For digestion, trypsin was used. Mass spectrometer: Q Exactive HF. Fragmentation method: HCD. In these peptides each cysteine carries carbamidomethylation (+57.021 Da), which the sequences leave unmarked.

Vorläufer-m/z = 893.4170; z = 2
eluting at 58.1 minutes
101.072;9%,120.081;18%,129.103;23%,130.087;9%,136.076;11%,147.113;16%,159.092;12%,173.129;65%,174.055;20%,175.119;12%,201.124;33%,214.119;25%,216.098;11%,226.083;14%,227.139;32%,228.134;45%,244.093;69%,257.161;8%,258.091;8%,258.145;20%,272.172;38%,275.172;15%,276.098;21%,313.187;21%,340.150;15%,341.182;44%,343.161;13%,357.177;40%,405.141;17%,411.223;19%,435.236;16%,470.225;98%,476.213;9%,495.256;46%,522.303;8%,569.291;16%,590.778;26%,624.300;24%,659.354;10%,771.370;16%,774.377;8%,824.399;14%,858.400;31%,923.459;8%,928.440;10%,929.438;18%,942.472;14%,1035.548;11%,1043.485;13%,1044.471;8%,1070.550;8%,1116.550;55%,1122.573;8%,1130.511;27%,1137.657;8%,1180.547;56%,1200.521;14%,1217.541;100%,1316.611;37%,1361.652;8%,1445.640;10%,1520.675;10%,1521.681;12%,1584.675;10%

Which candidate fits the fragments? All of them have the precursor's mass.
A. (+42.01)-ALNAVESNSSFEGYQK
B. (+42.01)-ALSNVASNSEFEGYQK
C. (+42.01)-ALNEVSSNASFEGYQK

(C)
b and y ions matched to peaks: 10 for A, 6 for B and 16 for C.

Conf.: 0.99
Assigned peaks: y1+ +K at 147.113, y2+ +Q at 275.172, y4+ +GY at 495.256, y5+ +E at 624.300, y6+ +F at 771.370, y7+ +S at 858.400, y8+ +A at 929.438, y9+ +N at 1043.485, y10+ +S at 1130.511, y11+ +S at 1217.541, y12+ +V at 1316.611, b2+ +(+42.01)-AL at 227.139, b3+ +N at 341.182, b4+ +E at 470.225, b5+ +V at 569.291, b9+ at 928.440, y1-H2O+ at 129.103, y1-NH3+ at 130.087, y2-H2O+ at 257.161, y2-NH3+ at 258.145, y11-NH3+ at 1200.521, a3+ at 313.187, int NE-CO at 216.098, int NE-H2O at 226.083, int LN at 228.134, int NE at 244.093, int NEV at 343.161, int LNE at 357.177, imm Q at 101.072, imm F at 120.081, imm Y at 136.076